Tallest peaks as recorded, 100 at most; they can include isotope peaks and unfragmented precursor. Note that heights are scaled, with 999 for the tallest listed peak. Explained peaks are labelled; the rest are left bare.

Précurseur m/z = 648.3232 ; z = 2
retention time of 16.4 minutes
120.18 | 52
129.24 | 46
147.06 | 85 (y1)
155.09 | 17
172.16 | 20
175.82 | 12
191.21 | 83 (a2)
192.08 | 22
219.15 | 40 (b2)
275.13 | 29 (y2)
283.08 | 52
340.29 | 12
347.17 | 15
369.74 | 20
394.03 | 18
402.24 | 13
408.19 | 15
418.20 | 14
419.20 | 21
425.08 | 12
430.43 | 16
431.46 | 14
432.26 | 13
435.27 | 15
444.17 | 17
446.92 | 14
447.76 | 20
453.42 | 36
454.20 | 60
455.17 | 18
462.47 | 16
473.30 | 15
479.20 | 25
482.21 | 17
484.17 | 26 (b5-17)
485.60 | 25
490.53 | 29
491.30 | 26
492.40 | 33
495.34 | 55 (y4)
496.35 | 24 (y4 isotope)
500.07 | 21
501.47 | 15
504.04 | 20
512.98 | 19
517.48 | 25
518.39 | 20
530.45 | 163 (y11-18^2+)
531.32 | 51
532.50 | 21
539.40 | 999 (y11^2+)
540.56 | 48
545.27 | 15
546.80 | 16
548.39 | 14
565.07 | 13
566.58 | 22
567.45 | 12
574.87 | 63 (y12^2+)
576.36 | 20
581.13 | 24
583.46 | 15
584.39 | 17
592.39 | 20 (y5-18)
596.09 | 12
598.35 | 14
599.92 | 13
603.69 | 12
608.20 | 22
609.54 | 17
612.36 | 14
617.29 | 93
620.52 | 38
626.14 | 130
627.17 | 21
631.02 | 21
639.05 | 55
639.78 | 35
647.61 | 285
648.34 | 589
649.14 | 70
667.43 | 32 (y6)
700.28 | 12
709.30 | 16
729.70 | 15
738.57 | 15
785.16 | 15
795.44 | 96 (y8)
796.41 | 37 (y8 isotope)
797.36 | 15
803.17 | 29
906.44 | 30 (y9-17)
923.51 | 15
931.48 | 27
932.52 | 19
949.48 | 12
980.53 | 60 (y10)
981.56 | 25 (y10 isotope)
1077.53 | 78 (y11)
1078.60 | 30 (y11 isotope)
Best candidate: FAPGQGAGDGYKK (confidence 0.99)
Formula: C58H86N16O18; Theoretical neutral mass: 1294.6306 Da; Mass error: +1.0 ppm; Explained intensity: 41%; Cleavages seen: 8 of 12; Residues whose order the peaks leave open: G4-Q5, G6-A7, G8-D9, G10-Y11

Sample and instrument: Derived from Methylorubrum extorquens PA1. Digestion was done with trypsin. MS/MS on Orbitrap Fusion, fragmentation by HCD. Fragment masses are of low resolution, good to about 0.5 m/z.